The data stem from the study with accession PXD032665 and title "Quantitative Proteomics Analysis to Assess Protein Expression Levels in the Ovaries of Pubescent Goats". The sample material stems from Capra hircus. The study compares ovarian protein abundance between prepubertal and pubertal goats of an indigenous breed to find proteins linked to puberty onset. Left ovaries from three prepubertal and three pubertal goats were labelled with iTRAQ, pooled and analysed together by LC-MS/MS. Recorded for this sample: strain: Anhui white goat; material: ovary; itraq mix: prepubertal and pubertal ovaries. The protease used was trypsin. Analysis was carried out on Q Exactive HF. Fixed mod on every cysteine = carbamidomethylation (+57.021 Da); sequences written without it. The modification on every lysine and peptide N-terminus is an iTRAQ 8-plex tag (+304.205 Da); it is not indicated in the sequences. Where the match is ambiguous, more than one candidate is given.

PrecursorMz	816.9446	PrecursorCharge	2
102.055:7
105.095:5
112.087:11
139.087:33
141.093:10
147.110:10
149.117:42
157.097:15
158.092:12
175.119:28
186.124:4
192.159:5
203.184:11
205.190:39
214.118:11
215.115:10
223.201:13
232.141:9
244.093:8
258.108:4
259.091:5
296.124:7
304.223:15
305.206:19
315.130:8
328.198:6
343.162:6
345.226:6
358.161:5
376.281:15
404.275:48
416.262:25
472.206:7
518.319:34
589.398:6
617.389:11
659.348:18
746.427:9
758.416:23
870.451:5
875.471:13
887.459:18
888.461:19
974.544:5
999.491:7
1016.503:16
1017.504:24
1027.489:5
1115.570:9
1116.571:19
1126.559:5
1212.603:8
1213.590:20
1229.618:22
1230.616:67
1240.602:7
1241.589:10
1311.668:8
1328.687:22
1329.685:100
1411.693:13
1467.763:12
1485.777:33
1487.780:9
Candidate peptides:
* VNVEEVGGEALGR (prob. 99%)
Molecular formula: C62[13C]7H117N20[15N]O24
Calculated mass: 1631.8786 Da
Precursor error: -2.4 ppm
Share of listed intensity explained: 42%
Precursor neutral mass: 1631.875 Da
Order not fixed by the main ion series: G7-E9
Marked peaks: {"b(1)": 404.28, "b(2)": 518.32, "y(1)": 175.12, "y(4)": 416.26, "y(8)": 758.42, "y(12)": 1229.62, "y(9) M+1": 888.46, "y(7)": 659.35, "y(9)": 887.46, "y(10)": 1016.50, "a(1)": 376.28, "b(5)": 875.47, "y(1)-NH3": 158.09, "int(VGG)": 214.12, "b(3)": 617.39, "imm R-NH3": 112.09, "y(2)-NH3": 215.12, "y(11)": 1115.57, "y(2)": 232.14, "b(4)": 746.43, "int(GGEA)": 315.13, "y(12)-NH3": 1212.60, "int(GGE)": 244.09, "int(NVEE)": 472.21, "imm E": 102.06, "a(3)": 589.40, "y(3)": 345.23, "y(3)-NH3": 328.20, "int(NVE)": 343.16, "int(VEE)": 358.16, "b(6)": 974.54, "int(GEA)": 258.11}